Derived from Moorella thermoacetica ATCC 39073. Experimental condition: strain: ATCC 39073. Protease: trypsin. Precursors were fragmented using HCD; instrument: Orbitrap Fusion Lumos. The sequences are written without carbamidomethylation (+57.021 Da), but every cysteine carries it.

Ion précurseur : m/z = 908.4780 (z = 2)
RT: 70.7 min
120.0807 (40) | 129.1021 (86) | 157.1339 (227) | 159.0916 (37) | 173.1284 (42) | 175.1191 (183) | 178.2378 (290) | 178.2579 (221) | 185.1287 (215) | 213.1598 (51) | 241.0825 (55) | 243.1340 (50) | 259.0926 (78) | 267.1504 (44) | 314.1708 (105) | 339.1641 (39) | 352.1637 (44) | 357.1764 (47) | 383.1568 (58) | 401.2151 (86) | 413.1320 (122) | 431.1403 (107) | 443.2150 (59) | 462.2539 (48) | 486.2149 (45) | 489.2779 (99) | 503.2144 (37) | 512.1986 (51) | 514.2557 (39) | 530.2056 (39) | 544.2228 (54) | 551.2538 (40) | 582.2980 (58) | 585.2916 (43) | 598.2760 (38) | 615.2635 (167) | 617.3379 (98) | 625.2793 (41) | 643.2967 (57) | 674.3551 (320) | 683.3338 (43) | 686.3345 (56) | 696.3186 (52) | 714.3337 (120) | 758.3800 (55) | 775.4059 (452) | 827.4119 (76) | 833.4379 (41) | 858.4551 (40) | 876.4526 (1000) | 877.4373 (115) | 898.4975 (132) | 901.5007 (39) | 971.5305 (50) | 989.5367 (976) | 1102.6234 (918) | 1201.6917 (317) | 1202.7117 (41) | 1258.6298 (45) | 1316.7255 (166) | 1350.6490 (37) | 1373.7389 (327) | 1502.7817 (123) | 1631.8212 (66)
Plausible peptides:
  ALEEGDVLLTTGGAGGSIR (99%)
PTMs: none
Elemental formula: C76H130N22O29
Calculated mass: 1814.9374 Da
Mass error: +2.2 ppm
Intensity explained: 74%
Ion assignments:
- 175.1191: y(1)+
- 489.2779: y(5)+
- 617.3379: y(7)+
- 674.3551: y(8)+
- 775.4059: y(9)+
- 876.4526: y(10)+
- 989.5367: y(11)+
- 1102.6234: y(12)+
- 1201.6917: y(13)+
- 1316.7255: y(14)+
- 1373.7389: y(15)+
- 1502.7817: y(16)+
- 1631.8212: y(17)+
- 185.1287: b(2)+
- 314.1708: b(3)+
- 443.2150: b(4)+
- 615.2635: b(6)+
- 714.3337: b(7)+
- 827.4119: b(8)+
- 758.3800: y(9)-NH3+
- 971.5305: y(11)-H2O+
- 696.3186: b(7)-H2O+
- 157.1339: a(2)+
- 686.3345: a(7)+
- 213.1598: int VL
- 241.0825: int EE-H2O
- 243.1340: int LE
- 259.0926: int EE
- 431.1403: int EEGD